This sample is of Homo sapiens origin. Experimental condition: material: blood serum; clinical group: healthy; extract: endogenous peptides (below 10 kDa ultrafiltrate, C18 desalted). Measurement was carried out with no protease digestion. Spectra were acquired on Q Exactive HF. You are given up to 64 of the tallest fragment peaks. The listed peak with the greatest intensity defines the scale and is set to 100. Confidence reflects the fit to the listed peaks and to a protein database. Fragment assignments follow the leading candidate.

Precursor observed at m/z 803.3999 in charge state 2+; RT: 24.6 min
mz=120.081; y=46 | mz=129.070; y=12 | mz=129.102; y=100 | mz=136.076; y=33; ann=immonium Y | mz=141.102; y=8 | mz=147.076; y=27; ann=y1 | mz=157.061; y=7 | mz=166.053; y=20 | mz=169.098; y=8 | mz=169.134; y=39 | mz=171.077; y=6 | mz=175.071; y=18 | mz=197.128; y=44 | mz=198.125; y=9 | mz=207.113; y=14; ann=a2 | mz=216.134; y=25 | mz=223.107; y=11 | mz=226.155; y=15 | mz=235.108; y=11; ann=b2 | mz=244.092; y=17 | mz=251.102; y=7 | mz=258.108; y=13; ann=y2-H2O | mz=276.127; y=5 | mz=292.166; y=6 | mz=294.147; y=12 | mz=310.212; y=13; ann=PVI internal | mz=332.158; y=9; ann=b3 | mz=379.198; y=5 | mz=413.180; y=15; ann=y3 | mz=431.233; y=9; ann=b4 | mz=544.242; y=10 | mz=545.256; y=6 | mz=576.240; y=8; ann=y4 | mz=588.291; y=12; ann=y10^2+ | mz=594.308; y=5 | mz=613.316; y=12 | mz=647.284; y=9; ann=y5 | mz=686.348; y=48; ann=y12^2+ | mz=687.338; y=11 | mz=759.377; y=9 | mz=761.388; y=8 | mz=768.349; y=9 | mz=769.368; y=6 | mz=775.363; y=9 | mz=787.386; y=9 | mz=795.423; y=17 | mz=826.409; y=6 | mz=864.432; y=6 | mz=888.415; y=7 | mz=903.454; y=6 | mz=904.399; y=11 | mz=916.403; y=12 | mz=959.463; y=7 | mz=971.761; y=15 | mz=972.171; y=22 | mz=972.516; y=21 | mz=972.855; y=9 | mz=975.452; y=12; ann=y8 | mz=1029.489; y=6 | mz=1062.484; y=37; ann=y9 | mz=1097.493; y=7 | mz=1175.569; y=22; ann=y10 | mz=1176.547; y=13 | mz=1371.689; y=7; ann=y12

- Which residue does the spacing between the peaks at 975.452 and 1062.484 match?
  Peak-to-peak difference 87.032; matches serine (S), residue mass 87.032.

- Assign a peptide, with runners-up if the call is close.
  YAPVISAEKAYHEQ
Confidence in the match: 99%

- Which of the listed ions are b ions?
  b2, b3 and b4.

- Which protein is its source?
  Tubulin alpha-1A chain (TUBA1A, Q71U36), residues 272 to 285; number of other genes with the same peptide: 5.

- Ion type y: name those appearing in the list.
  y1, y3, y4, y5, y8, y9, y10 and y12.